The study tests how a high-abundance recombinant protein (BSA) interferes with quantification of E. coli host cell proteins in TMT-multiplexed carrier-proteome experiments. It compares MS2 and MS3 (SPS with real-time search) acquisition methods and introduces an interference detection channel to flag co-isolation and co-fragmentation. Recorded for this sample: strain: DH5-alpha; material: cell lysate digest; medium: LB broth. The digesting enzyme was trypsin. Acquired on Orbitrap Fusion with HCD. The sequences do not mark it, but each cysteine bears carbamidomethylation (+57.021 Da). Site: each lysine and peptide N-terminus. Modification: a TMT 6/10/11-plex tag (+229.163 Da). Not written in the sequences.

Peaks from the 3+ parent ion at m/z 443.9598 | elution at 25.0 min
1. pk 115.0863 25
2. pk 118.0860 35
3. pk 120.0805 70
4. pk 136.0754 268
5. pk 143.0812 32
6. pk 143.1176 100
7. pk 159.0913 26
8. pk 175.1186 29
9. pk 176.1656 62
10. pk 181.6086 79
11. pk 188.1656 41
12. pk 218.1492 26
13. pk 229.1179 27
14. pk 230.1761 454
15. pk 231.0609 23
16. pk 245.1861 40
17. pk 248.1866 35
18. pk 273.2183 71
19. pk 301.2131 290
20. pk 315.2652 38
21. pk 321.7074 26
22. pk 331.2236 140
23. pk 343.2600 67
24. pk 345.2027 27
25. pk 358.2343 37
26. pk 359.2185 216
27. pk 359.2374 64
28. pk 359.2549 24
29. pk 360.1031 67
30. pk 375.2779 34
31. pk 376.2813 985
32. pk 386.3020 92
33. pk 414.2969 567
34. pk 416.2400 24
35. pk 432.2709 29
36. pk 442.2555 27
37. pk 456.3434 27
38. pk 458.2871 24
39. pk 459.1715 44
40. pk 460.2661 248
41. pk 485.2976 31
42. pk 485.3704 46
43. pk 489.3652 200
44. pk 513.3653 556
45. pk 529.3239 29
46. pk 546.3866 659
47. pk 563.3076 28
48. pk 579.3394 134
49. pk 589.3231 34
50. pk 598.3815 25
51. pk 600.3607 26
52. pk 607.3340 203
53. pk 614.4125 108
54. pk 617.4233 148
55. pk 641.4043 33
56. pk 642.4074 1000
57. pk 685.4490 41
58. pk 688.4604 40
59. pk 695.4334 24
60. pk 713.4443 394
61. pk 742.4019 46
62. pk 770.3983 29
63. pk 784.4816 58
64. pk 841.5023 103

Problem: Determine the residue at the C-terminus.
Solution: Residue: lysine (K).

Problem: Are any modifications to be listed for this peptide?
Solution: No modification to report.

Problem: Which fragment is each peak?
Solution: {"115.0863": "int. AA-28", "143.0812": "int. AA", "245.1861": "y2(2+)", "273.2183": "a1", "301.2131": "b1", "359.2549": "y1-17", "376.2813": "y1", "386.3020": "a2", "414.2969": "b2", "485.3704": "a3", "489.3652": "y2", "513.3653": "b3", "546.3866": "y3", "614.4125": "a4", "617.4233": "y4", "642.4074": "b4", "685.4490": "a5", "688.4604": "y5", "695.4334": "b5-18", "713.4443": "b5", "784.4816": "b6", "841.5023": "b7"}

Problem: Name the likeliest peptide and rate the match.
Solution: AIVEAAGLK
P(correct): 0.99

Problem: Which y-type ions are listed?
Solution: y1, y2, y3, y4 and y5.